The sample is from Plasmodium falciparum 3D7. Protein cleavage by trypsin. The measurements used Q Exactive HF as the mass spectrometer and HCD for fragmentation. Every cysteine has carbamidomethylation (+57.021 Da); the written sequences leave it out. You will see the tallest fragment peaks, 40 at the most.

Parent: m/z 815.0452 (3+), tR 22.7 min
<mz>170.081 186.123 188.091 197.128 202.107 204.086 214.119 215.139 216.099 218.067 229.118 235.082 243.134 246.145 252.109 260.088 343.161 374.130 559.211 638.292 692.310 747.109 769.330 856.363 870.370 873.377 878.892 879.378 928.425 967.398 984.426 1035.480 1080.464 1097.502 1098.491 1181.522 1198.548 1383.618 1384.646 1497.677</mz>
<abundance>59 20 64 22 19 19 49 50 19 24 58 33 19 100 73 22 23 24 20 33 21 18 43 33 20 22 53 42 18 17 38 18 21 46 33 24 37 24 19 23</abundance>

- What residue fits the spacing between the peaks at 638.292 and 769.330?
  The difference is 131.038, which corresponds to methionine (M), residue mass 131.040.

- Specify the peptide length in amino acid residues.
  22 residues.

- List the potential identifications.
  NHKEEMSQLTGQNSGDVNVEIN (confidence 0.99)

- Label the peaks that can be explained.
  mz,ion
246.145,y2
252.109,b2
229.118,y2-NH3
878.892,b16++
215.139,internal LT
214.119,internal VN
1097.502,b9
769.330,b6
984.426,b8
1198.548,b10
856.363,b7
235.082,b2-NH3
638.292,b5
1383.618,b12
1181.522,b10-NH3
374.130,internal NSGD
343.161,internal NVE
1497.677,b13
197.128,internal LT-H2O
260.088,internal SGD
692.310,b12++
1080.464,b9-NH3
186.123,internal VN-CO
870.370,b16-NH3++
216.099,internal SQ
243.134,internal EI
928.425,b17++
967.398,b8-NH3

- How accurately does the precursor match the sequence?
  Since the calculated m/z is 815.0433, the error works out to +2.3 ppm.

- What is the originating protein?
  Keratin, type I cytoskeletal 9 (KRT9, P35527, Homo sapiens), residues 291 to 312.

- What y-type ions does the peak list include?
  y2.